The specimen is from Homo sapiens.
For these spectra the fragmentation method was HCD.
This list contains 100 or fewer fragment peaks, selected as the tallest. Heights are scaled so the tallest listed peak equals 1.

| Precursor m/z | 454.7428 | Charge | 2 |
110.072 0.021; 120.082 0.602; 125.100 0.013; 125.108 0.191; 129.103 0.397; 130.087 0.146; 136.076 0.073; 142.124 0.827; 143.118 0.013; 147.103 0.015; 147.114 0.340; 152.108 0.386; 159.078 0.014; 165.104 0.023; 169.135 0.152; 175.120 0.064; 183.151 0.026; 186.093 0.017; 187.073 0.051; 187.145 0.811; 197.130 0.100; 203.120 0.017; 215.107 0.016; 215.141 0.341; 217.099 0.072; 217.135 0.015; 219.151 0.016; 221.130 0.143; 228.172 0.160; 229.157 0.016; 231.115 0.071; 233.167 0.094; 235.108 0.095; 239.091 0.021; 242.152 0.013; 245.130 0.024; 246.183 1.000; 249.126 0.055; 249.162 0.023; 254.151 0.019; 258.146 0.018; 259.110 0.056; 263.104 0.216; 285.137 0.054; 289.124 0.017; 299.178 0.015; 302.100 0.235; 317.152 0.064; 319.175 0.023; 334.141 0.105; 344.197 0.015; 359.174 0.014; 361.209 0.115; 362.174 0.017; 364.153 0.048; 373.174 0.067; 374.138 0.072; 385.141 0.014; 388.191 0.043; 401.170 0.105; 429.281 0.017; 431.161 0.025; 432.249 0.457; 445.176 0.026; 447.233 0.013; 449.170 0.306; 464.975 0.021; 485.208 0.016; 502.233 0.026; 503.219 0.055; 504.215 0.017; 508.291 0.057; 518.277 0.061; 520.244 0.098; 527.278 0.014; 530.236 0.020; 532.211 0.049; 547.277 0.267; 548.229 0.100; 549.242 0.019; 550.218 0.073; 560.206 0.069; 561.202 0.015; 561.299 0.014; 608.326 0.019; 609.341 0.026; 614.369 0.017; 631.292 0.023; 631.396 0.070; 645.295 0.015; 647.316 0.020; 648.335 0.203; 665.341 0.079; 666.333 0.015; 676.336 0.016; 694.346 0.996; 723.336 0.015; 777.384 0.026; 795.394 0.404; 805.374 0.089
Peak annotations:
147.114 y1
246.183 y2
361.209 y3
432.249 y4
547.277 y5
694.346 y6
795.394 y7
215.141 b2
129.103 y1-18
130.087 y1-17
228.172 y2-18
229.157 y2-17
676.336 y6-18
777.384 y7-18
197.130 b2-18
344.197 b3-18
645.295 b6-18
187.145 a2
159.078 int(DA-28)
187.073 int(DA)
221.130 int(TF-28)
231.115 int(TF-18)
235.108 int(FD-28)
249.126 int(TF)
263.104 int(FD)
302.100 int(DAD)
334.141 int(FDA)
364.153 int(TFD)
401.170 int(DADV)
449.170 int(FDAD)
120.082 imm(F)
Proposed peptide: LTFDADVK 99%
Calculated monoisotopic mass: 907.4651 Da
Matched intensity: 66%
Source protein: Protein unc-45 homolog A (UNC45A, Q9H3U1)
Residues: 554-561
Organism: Homo sapiens
Neutral mass: 907.471 Da